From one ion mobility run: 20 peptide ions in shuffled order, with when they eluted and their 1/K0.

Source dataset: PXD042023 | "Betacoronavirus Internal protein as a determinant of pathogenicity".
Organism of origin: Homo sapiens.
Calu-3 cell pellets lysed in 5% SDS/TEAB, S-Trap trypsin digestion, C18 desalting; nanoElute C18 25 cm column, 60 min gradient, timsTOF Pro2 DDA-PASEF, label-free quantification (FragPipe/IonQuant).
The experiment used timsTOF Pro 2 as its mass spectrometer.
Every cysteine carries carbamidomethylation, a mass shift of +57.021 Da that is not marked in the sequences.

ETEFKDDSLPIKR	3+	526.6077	23.3	0.816
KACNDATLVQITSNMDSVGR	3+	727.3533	36.6	0.980
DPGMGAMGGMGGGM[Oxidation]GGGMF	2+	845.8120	46.3	1.076
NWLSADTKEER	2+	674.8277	19.9	0.999
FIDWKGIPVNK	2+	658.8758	36.4	1.006
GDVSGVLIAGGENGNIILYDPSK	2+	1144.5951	46.2	1.257
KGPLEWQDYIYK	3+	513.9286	38.8	0.786
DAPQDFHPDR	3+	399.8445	15.4	0.732
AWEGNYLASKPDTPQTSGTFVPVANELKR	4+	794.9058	38.9	0.986
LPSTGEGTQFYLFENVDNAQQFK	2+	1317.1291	47.0	1.341
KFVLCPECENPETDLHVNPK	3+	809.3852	33.3	1.025
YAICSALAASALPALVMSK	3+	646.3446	50.9	0.991
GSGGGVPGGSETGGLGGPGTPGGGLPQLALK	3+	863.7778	42.6	0.995
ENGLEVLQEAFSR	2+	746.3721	47.3	0.999
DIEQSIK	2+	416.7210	17.7	0.761
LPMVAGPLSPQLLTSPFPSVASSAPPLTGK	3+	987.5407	53.9	1.226
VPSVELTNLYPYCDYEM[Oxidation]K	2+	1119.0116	44.0	1.224
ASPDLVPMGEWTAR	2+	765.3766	41.2	1.035
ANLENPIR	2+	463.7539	20.6	0.798
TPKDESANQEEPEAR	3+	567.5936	10.1	0.793